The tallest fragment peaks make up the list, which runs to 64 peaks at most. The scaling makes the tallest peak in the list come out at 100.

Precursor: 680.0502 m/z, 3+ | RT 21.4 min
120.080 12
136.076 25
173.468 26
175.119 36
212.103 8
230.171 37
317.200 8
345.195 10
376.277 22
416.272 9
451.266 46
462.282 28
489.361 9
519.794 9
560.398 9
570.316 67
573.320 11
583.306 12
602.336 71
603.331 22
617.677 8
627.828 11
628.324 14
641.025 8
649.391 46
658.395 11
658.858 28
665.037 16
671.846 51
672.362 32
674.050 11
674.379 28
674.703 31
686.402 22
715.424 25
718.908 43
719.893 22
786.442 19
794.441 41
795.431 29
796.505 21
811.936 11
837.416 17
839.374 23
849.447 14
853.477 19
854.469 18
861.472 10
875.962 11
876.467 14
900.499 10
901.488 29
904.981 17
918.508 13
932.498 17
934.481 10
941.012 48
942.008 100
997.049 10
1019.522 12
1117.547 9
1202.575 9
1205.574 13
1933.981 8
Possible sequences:
1. (tmt)-SVADLANTNK(tmt)DYLR: almost certain, 99%
PTMs: a TMT 6/10/11-plex tag on the N-terminus and a TMT 6/10/11-plex tag on K10
Chemical formula: C83[13C]8H150N22[15N]2O28
Calculated monoisotopic mass: 2037.1260 Da
Precursor mass error: +1.3 ppm
Backbone bonds with an ion: 10 of 13
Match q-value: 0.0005
Assignments:
m/z 136.076: Imm-Y
m/z 175.119: y1
m/z 230.171: tag ion
m/z 317.200: b1
m/z 416.272: b2
m/z 451.266: y3
m/z 462.282: y5++
m/z 602.336: b4
m/z 674.050: precursor-H2O+++
m/z 674.379: precursor-NH3+++
m/z 715.424: b5
m/z 718.908: y10++
m/z 786.442: b6
m/z 794.441: b11++
m/z 811.936: y12++
m/z 861.472: y13++
m/z 875.962: b12++
m/z 876.467: b12++ isotope
m/z 900.499: b7
m/z 932.498: b13++

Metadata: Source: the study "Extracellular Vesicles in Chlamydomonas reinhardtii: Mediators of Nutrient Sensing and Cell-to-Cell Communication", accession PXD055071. Sample from Chlamydomonas reinhardtii. Experimental condition: material: extracellular vesicles from culture medium. The proteins had been digested by trypsin. For these measurements the instrument was Orbitrap Fusion and fragmentation was done by HCD.